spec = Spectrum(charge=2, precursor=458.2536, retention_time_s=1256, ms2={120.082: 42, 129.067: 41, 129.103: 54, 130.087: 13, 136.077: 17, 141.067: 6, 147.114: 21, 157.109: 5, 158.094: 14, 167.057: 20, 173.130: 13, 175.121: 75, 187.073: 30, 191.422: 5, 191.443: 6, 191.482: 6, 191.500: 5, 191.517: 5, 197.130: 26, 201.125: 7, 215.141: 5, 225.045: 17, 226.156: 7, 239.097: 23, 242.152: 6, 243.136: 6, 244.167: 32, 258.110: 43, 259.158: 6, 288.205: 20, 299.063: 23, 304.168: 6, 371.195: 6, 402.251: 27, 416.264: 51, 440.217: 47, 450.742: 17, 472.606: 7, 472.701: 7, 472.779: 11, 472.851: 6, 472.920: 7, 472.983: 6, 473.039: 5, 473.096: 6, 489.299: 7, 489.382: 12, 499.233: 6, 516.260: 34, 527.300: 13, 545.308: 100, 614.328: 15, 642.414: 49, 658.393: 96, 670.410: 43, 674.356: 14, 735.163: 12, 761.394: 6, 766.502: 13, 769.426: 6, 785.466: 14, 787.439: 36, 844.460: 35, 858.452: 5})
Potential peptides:
* QLEEQLR | 70%
* QELQELR | 10%
Observed mass: 914.493 Da
Ion assignments for the leading candidate: 545.308 y4, 175.121 y1, 416.264 y3, 787.439 y6, 288.205 y2, 158.094 y1-NH3, 674.356 y5, 527.300 y4-H2O, 242.152 b2, 769.426 y6-H2O, 371.195 b3, 157.109 y1-H2O

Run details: Source organism: Homo sapiens. Conditions of this sample: strain: HEK293T; material: cells; treatment: mitomycin C; dose: 100 ng/ml; time: 24 h; extract: tandem affinity purification (streptavidin and S-protein beads). The digestion used trypsin. Spectra were acquired by HCD fragmentation; the instrument was Q Exactive.